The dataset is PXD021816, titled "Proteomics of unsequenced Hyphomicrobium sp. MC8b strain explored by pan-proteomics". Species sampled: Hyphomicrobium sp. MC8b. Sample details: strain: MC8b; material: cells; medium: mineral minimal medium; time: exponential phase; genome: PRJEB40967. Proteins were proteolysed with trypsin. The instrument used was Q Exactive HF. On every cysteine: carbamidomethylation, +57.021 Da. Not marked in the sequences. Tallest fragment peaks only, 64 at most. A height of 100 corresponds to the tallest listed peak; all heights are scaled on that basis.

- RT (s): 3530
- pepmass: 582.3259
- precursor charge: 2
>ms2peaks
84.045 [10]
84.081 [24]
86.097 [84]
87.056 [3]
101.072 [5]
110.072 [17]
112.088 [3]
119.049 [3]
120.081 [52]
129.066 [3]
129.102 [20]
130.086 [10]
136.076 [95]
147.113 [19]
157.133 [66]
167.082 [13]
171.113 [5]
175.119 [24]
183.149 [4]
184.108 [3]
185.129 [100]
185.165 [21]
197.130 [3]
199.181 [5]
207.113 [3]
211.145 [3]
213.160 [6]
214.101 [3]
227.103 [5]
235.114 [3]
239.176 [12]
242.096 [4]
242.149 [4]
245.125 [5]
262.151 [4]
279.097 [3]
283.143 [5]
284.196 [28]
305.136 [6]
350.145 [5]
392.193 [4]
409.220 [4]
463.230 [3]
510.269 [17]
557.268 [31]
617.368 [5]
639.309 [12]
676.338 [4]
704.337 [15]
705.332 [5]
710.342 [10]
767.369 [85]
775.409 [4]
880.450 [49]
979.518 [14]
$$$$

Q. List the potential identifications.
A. ALVIGAETFSR
Probability correct: 99%

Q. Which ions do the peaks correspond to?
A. 175.119 -> y1, 262.151 -> y2, 409.220 -> y3, 510.269 -> y4, 639.309 -> y5, 710.342 -> y6, 767.369 -> y7, 880.450 -> y8, 979.518 -> y9, 185.129 -> b2, 284.196 -> b3, 245.125 -> y2-17, 392.193 -> y3-17, 157.133 -> a2, 101.072 -> GA-28 internal, 129.066 -> GA internal, 171.113 -> IG internal, 185.165 -> LV-28 internal, 213.160 -> LV internal, 242.149 -> IGA internal, 84.045 -> imm. E-18, 86.097 -> imm. L/I, 112.088 -> imm. R-17, 120.081 -> imm. F